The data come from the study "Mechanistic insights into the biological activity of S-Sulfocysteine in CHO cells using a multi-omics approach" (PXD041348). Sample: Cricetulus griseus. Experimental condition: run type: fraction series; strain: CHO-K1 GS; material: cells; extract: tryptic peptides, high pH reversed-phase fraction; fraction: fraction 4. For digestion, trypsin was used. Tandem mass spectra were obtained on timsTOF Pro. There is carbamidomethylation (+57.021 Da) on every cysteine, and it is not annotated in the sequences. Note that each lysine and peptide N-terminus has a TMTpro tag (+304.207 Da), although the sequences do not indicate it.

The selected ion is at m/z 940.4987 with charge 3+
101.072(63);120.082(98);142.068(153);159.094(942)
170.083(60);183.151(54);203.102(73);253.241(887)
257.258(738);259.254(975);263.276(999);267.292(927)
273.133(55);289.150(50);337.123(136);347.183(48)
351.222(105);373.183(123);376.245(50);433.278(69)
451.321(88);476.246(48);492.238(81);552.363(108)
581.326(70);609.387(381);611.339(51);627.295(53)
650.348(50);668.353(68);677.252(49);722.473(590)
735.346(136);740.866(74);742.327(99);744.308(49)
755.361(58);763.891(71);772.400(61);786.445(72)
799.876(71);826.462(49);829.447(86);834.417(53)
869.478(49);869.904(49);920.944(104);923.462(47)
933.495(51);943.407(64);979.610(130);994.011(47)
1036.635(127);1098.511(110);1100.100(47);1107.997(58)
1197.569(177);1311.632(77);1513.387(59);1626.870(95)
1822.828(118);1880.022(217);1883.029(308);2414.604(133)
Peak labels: Imm-Q (101.07) | Imm-F (120.08) | Imm-W (159.09) | y1 (451.32) | y2 (552.36) | b2 (581.33) | y3 (609.39) | b3-H2O (650.35) | b3 (668.35) | y4 (722.47) | y7 (979.61) | y8 (1036.64) | b6 (1098.51) | b7 (1197.57) | b9 (1311.63) | b14-H2O (1822.83)
Top candidate: EFSWEDVGGWTGQGGSILGTK (fairly high, 90%)
Chemical formula: C115[13C]14H193N27[15N]4O39
Precursor mass error: +11.3 ppm
Bond coverage: 11 of 20
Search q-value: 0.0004
Measured neutral mass: 2818.474 Da
Stretches of unproven order: E1-F2, W4-D6, W10-Q13, G15-I17